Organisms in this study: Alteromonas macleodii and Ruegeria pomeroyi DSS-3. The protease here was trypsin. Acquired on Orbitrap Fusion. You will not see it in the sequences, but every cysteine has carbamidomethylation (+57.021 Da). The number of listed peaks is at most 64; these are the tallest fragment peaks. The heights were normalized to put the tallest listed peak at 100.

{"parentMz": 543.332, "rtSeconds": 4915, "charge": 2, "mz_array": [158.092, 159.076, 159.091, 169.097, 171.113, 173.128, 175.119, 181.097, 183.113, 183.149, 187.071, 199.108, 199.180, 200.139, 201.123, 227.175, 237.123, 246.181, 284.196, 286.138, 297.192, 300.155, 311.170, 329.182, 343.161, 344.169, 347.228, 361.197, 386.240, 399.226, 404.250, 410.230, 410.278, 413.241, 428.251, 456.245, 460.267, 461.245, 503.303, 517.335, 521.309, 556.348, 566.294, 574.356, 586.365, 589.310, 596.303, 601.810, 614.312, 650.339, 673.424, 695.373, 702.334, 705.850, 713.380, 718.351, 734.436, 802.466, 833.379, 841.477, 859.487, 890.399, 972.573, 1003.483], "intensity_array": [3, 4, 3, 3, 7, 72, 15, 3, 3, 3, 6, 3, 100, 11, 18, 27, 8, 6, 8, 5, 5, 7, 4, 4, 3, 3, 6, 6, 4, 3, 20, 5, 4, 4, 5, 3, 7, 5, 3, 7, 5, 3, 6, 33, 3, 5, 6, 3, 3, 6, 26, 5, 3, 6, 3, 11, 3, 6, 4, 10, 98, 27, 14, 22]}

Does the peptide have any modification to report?
No, there is none to report.

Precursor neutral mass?
Neutral mass = 2 × (m/z − 1.00728) = 1084.649 Da.

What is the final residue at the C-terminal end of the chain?
Lysine (K).

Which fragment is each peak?
int(GT): 159.076
int(LG): 171.113
int(GE): 187.071
a2: 199.180
b2: 227.175
y2: 246.181
b3: 284.196
int(GEV): 286.138
int(LGE): 300.155
int(GLGT): 329.182
int(GEVG): 343.161
y3: 347.228
y4-H2O: 386.240
int(LGEV): 399.226
y4: 404.250
b4: 413.241
y5: 517.335
y6-H2O: 556.348
y6: 574.356
y7: 673.424
y8: 802.466
y9-H2O: 841.477
y9: 859.487
y10: 972.573

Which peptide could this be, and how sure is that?
LLGEVGLGTVK (confident, 99%)
Probably mixed in: SIEPAKLGDEEVWR/3 at m/z 543.61, with y1 175.119, b2 201.123, y2 361.197, y3 460.267, y4 589.310, y5 718.351, y6 833.379, y7 890.399, y8 1003.483